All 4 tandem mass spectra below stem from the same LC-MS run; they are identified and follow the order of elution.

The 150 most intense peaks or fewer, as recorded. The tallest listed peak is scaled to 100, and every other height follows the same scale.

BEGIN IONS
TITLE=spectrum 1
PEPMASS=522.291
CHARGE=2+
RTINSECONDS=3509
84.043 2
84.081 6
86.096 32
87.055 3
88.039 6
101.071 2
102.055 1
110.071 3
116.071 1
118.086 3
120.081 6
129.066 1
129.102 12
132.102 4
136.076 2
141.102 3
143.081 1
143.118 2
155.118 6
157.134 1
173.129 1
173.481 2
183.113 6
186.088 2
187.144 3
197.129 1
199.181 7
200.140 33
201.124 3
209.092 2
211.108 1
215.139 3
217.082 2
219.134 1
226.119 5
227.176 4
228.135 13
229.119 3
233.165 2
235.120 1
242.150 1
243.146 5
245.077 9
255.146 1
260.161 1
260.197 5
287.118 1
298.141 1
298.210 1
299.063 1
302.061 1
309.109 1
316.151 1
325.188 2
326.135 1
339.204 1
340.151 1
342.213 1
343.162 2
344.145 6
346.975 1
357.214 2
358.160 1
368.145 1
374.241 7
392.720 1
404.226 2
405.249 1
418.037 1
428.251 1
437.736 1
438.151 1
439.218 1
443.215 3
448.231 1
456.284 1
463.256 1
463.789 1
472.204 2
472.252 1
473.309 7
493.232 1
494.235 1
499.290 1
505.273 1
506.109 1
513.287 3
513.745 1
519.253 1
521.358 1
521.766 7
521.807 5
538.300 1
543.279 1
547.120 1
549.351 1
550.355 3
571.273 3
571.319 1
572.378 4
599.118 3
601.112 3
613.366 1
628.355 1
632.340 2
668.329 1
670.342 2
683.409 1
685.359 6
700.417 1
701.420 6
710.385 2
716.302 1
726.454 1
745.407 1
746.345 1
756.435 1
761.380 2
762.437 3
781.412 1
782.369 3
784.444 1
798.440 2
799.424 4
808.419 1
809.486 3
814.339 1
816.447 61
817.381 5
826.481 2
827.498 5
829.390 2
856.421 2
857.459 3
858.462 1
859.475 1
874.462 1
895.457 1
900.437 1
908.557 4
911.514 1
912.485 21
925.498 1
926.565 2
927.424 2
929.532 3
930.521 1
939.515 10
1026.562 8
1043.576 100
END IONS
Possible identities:
- NIDEVVNKI [99%]
Calculated mass: 1042.5659 Da; Explained intensity: 63%; Cleavages seen: 8 of 8; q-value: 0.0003; From protein: Vacuolar protein sorting-associated protein 53 homolog (VPS53, Q5VIR6)
Peak assignments: 132.102 is y1, 260.197 is y2, 374.241 is y3, 473.309 is y4, 572.378 is y5, 701.420 is y6, 816.447 is y7, 929.532 is y8, 228.135 is b2, 343.162 is b3, 472.204 is b4, 571.273 is b5, 670.342 is b6, 912.485 is b8, 357.214 is y3-NH3, 456.284 is y4-NH3, 683.409 is y6-H2O, 798.440 is y7-H2O, 799.424 is y7-NH3, 911.514 is y8-H2O, 211.108 is b2-NH3, 326.135 is b3-NH3, 895.457 is b8-NH3, 448.231 is b8-NH3²⁺, 87.055 is a1, 200.140 is a2, 543.279 is a5, 513.287 is prec-H2O²⁺, 1043.576 is prec, 201.124 is internal-ID-CO, 217.082 is internal-DE-CO, 229.119 is internal-ID, 243.146 is internal-NK, 245.077 is internal-DE, 340.151 is internal-IDE-H2O, 342.213 is internal-VNK, 344.145 is internal-DEV, 358.160 is internal-IDE, 443.215 is internal-DEVV, 84.043 is E-H2O immonium, 84.081 is K-NH3 immonium, 86.096 is L/I immonium, 88.039 is D immonium, 102.055 is E immonium

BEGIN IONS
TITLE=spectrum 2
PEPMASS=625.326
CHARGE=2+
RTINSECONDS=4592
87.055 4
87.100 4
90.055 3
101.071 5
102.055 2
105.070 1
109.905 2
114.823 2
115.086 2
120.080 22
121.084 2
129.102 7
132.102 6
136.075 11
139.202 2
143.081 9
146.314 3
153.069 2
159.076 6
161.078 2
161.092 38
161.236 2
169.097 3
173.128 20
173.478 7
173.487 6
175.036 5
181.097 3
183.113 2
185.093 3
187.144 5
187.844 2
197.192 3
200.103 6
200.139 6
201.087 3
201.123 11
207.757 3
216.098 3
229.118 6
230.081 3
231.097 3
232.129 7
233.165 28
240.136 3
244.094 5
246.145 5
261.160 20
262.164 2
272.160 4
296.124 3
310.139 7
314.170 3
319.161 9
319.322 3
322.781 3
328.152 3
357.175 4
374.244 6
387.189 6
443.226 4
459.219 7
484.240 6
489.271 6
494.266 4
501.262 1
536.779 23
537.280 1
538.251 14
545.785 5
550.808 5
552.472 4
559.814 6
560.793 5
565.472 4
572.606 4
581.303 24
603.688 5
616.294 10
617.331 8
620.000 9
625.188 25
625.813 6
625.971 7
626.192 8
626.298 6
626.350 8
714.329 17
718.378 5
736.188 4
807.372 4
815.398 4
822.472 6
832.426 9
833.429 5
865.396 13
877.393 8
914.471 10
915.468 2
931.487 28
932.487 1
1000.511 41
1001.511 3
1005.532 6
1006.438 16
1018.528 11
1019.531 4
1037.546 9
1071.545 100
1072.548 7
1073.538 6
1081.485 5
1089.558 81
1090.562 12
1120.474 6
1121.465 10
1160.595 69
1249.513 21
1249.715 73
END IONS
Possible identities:
- FILDQTNVSAAA [99%]
Calculated mass: 1248.6350 Da; Explained intensity: 50%; Cleavages seen: 10 of 11; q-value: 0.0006; From protein: Heterogeneous nuclear ribonucleoprotein U (HNRNPU, Q00839)
Peak assignments: 90.055 is y1, 161.092 is y2, 232.129 is y3, 319.161 is y4, 261.160 is b2, 374.244 is b3, 489.271 is b4, 617.331 is b5, 718.378 is b6, 832.426 is b7, 931.487 is b8, 1018.528 is b9, 1089.558 is b10, 1160.595 is b11, 143.081 is y2-H2O, 616.294 is y7-NH3, 815.398 is b7-NH3, 1000.511 is b9-H2O, 1071.545 is b10-H2O, 233.165 is a2, 159.076 is internal-SA, 216.098 is internal-TN, 229.118 is internal-LD, 244.094 is internal-DQ, 357.175 is internal-LDQ, 443.226 is internal-QTNV, 87.055 is N immonium, 101.071 is Q immonium, 120.080 is F immonium, 121.084 is F immonium M+1, 262.164 is b2 M+1, 833.429 is b7 M+1, 932.487 is b8 M+1, 1001.511 is b9-H2O M+1, 1019.531 is b9 M+1, 1072.548 is b10-H2O M+1, 1090.562 is b10 M+1
Likely co-fragmented peptide: SLADPTEYENL (2+, m/z 626.29): 132.102 is y1, 201.123 is b2, 246.145 is y2, 272.160 is b3, 387.189 is b4, 484.240 is b5, 538.251 is y4, 714.329 is b7, 865.396 is y7, 877.393 is b8, 1006.438 is b9, 1120.474 is b10

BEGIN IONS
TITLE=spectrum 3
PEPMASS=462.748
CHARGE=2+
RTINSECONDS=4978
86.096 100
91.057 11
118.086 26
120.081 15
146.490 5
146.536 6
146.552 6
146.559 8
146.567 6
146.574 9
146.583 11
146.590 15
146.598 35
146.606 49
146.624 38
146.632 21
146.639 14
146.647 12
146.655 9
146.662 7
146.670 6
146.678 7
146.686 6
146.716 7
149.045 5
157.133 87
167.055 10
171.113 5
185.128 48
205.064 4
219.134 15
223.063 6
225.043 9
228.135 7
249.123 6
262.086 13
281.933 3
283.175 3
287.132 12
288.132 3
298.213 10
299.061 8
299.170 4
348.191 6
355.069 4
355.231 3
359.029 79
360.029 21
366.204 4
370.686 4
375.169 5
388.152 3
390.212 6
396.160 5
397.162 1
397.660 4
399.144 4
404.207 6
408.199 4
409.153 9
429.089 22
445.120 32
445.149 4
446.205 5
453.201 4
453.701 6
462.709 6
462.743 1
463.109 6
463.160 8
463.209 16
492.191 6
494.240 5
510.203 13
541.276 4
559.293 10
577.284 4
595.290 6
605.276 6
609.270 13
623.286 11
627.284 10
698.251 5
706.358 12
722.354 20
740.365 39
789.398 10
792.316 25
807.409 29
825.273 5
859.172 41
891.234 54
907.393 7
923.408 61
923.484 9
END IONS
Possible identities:
- AIIGGM(ox)FTV [99%]
Calculated mass: 923.4786 Da; Explained intensity: 37%; Cleavages seen: 6 of 8; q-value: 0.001; From protein: Endoplasmic reticulum-Golgi intermediate compartment protein 3 (ERGIC3, Q9Y282)
Peak assignments: 118.086 is y1, 219.134 is y2, 366.204 is y3, 627.284 is y6, 740.365 is y7, 185.128 is b2, 298.213 is b3, 355.231 is b4, 559.293 is b6, 706.358 is b7, 807.409 is b8, 348.191 is y3-H2O, 609.270 is y6-H2O, 722.354 is y7-H2O, 541.276 is b6-H2O, 789.398 is b8-H2O, 157.133 is a2, 462.743 is prec²⁺, 228.135 is internal-IGG, 262.086 is internal-GGM(ox), 375.169 is internal-IGGM(ox), 396.160 is internal-M(ox)FT, 409.153 is internal-GGM(ox)F, 86.096 is L/I immonium, 120.081 is F immonium, 397.162 is internal-M(ox)FT M+1

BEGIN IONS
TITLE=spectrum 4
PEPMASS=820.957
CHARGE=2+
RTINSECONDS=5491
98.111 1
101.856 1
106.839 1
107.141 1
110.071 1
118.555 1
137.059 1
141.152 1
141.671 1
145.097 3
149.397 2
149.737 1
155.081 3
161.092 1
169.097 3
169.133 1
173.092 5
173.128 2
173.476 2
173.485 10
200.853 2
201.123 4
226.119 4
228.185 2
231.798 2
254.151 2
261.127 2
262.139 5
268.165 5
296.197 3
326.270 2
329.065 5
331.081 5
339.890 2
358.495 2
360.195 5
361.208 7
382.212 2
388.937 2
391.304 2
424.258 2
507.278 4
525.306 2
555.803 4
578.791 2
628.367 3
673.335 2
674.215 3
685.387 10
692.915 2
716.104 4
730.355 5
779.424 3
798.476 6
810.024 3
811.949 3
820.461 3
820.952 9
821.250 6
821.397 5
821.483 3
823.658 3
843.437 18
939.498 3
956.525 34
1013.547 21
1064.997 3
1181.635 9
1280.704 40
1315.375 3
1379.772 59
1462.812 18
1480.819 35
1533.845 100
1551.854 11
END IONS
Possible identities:
- M(ox)LVGQGAGLLGPAVVTAA [99%]
Calculated mass: 1639.8967 Da; Explained intensity: 79%; Cleavages seen: 12 of 17; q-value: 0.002; From protein: BOS complex subunit NOMO2 (NOMO2, Q5JPE7)
Peak assignments: 161.092 is y2, 262.139 is y3, 361.208 is y4, 628.367 is y7, 685.387 is y8, 798.476 is y9, 261.127 is b2, 360.195 is b3, 673.335 is b7, 730.355 is b8, 843.437 is b9, 956.525 is b10, 1013.547 is b11, 1181.635 is b13, 1280.704 is b14, 1379.772 is b15, 1480.819 is b16, 1551.854 is b17, 296.197 is b3-CH4SO, 939.498 is b10-NH3, 1462.812 is b16-H2O, 1533.845 is b17-H2O, 811.949 is prec-H2O²⁺, 820.952 is prec²⁺, 145.097 is internal-TA-CO, 155.081 is internal-GP, 169.097 is internal-PA, 173.092 is internal-TA, 173.128 is internal-VT-CO, 201.123 is internal-VT, 226.119 is internal-GPA, 268.165 is internal-LGP

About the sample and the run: Source species: Homo sapiens. Prep note: protease digestion skipped. Measurements were performed with Orbitrap Fusion as the instrument.